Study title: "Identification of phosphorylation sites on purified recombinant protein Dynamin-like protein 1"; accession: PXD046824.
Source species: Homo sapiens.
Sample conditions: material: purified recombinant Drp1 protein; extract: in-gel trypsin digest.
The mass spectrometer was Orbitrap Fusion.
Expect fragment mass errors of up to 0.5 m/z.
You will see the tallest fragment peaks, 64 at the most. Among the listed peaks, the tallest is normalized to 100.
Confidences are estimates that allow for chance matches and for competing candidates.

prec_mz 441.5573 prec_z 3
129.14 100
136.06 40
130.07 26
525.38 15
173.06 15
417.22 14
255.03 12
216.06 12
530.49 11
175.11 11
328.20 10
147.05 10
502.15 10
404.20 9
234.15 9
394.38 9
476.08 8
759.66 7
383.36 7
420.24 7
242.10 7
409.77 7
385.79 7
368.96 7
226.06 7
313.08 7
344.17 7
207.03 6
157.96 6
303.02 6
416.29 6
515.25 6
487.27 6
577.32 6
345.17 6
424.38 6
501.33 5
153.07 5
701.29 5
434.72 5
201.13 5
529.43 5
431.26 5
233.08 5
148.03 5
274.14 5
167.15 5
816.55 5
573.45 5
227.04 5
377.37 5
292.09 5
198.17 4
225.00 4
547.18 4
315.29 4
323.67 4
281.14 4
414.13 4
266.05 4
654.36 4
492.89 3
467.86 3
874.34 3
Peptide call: ASVSMQM[Oxidation]GIQVR
Certainty: 0.90
Not ruled out: ASVSM[Oxidation]QMGIQVR (prob. 0.05)
Molecular formula: C53H95N17O18S2
Matched intensity: 12%
Bonds covered: 5 of 11
Residues whose order the peaks leave open: A1-S4, Q6-G8, I9-Q10
Identified fragments (best match): 173.06 b4 2+, 175.11 y1, 274.14 y2, 424.38 y7 2+, 476.08 b5, 515.25 y4, 525.38 b10 2+